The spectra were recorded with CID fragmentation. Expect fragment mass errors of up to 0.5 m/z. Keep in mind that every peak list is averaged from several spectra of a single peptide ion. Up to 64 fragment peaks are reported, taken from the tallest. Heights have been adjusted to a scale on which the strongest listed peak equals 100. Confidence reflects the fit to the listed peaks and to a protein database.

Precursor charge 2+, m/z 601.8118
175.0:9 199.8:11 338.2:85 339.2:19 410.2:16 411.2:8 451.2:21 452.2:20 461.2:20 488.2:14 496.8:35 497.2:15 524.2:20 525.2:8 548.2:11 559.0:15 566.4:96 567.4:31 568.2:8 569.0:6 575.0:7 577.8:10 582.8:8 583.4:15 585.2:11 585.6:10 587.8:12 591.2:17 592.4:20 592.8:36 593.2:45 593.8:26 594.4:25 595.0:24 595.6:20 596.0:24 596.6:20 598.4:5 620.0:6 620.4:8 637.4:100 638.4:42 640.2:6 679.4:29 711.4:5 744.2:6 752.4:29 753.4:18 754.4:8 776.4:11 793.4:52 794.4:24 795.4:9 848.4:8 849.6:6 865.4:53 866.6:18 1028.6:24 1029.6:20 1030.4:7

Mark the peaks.
ion	m/z
y1	175.0
y2	338.2
y3	451.2
y4	566.4
y5	679.4
y6	793.4
y7++	461.2
y8++	496.8
b4	410.2
b5	524.2
b6	637.4
b7	752.4
b8	865.4
b9	1028.6
y6-NH3	776.4
b6-NH3	620.4
b8-NH3	848.4
precursor-H2O++	593.2
b5 M+1	525.2
y4 M+1	567.4
b6 M+1	638.4
b7 M+1	753.4
y6 M+1	794.4
b8 M+1	866.6

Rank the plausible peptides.
Q(-17.03)VAQNLDIYR (0.99)